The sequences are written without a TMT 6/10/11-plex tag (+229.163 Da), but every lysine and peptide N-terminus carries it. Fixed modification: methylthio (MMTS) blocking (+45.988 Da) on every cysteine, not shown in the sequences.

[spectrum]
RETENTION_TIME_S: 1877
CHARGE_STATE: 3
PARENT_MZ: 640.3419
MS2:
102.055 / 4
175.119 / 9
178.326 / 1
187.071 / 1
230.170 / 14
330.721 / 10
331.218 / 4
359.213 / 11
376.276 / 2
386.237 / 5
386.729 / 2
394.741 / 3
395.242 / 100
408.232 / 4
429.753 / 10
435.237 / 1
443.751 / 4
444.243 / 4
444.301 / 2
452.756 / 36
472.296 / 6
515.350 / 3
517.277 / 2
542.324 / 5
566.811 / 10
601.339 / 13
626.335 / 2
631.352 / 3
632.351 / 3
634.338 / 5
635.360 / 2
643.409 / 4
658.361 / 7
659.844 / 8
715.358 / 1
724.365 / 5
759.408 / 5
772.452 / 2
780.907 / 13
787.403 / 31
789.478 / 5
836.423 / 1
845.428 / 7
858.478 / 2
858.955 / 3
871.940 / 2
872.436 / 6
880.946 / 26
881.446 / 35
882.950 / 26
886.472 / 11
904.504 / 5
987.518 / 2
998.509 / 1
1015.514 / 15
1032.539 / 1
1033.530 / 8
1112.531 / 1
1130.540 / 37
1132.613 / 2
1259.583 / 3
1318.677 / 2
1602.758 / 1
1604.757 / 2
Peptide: ELEGEVES(fo)EQKR (90%)
Mods: formylation on S8
Formula: C75[13C]8H137N19[15N]2O30
Calculated mass: 1918.0049 Da
Precursor error: -0.6 ppm
Intensity explained: 72%
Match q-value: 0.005
Protein: Myosin-2 (Myh2, G3UW82)
Protein's organism: Mus musculus
Observed mass: 1918.004 Da
Peak annotations: 395.242 y4++, 1130.540 b8, 452.756 y5++, 787.403 b5, 1015.514 b7, 230.170 whole tag, 780.907 y11++, 601.339 b3, 886.472 b6, 359.213 b1, 330.721 y3++, 566.811 y7++, 175.119 y1, 659.844 y9++, 658.361 b4, 472.296 b2, 759.408 a5, 634.338 prec-H2O+++, 789.478 y4, 904.504 y5, 724.365 y10++, 386.237 y4-H2O++, 331.218 a1, 444.243 y5-NH3++, 443.751 y5-H2O++, 643.409 y3-NH3, 102.055 immonium E, 1259.583 b9, 515.350 y2-NH3, 772.452 y4-NH3, 987.518 a7, 444.301 a2, 1318.677 y9, 517.277 y6++, 858.478 a6, 386.729 y4-NH3++, 1132.613 y7, 1112.531 b8-H2O, 187.071 int(EG), 715.358 y10-H2O++

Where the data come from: Species of origin: Mus musculus. Conditions of this sample: strain: C57BL/6J; material: quadriceps muscle; extract: TiO2 phosphopeptide enrichment (acetyl-lysine flow-through); sex: female; mixed groups: young, aged, aged + Corylin, pooled reference. The peptides come from proteins digested with trypsin. Recorded on Orbitrap Fusion Lumos.